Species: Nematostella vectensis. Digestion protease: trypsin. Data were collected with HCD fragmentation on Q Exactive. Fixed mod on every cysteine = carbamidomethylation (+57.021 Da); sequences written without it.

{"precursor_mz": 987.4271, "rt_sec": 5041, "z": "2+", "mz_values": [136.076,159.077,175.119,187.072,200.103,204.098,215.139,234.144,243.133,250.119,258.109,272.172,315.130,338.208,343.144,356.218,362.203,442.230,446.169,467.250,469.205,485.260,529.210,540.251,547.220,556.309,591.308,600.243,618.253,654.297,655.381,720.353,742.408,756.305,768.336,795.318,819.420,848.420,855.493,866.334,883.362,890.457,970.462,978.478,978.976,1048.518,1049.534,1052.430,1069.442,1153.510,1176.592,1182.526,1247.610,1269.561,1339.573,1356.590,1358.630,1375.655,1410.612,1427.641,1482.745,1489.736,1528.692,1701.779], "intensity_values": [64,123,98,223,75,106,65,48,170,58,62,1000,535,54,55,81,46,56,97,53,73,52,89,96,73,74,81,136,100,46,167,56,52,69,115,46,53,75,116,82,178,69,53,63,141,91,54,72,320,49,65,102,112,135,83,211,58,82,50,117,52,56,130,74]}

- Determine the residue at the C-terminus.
  A (alanine).

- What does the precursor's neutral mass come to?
  Neutral mass = 2 × (m/z − 1.00728) = 1972.840 Da.

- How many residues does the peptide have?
  Its length is 19 residues.

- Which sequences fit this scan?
  DAQMTASSIWDNNHGAANA
Conf.: firm

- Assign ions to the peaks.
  {"b3": 315.130, "y10": 1069.442, "b2": 187.072, "y13": 1356.590, "y9": 883.362, "b6-18": 600.243, "y12": 1269.561, "y15": 1528.692, "a2": 159.077, "y14": 1427.641, "y8": 768.336, "y2": 204.098, "y11": 1182.526, "b6": 618.253, "b4": 446.169, "y6": 540.251, "b5-18": 529.210, "y13-17": 1339.573, "y9-17": 866.334, "internal-AQ": 200.103, "b5": 547.220, "y3-17": 258.109, "y14-17": 1410.612, "y7": 654.297}

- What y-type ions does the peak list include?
  y2, y6, y7, y8, y9, y10, y11, y12, y13, y14 and y15.

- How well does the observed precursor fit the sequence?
  theoretical_mz=987.4240; error=+3.2 ppm.

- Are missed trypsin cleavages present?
  None.

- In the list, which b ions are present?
  b2, b3, b4, b5 and b6.